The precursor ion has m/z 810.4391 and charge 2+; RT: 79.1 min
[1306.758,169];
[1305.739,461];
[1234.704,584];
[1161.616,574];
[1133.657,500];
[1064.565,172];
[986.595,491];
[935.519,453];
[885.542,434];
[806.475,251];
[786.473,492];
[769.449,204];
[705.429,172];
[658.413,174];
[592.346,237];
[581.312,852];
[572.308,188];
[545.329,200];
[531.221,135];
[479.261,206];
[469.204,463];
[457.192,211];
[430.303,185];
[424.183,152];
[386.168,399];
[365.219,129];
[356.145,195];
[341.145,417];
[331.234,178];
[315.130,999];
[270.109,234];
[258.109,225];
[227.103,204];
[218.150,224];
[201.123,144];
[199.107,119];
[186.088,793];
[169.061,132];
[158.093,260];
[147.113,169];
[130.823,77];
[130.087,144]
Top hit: [+57.0215]-AGEATFTVQLDVLAK
Confidence: favoured
Ion assignments: 130.087 y1-NH3, 147.113 y1, 158.093 a2, 186.088 b2, 201.123 y2-NH3, 218.150 y2, 258.109 internal GEA, 315.130 b3, 331.234 y3, 386.168 b4, 430.303 y4, 469.204 b5-H2O, 545.329 y5, 658.413 y6, 769.449 y7-NH3, 786.473 y7, 885.542 y8, 986.595 y9, 1133.657 y10, 1234.704 y11, 1305.739 y12

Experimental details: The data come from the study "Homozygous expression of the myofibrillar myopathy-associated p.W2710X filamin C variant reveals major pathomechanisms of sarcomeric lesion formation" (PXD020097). Origin (species): Mus musculus. Recorded for this sample: material: soleus muscle fiber sarcoplasm, laser-microdissected; extract: tryptic digest. Protease: trypsin. The data come from Q Exactive.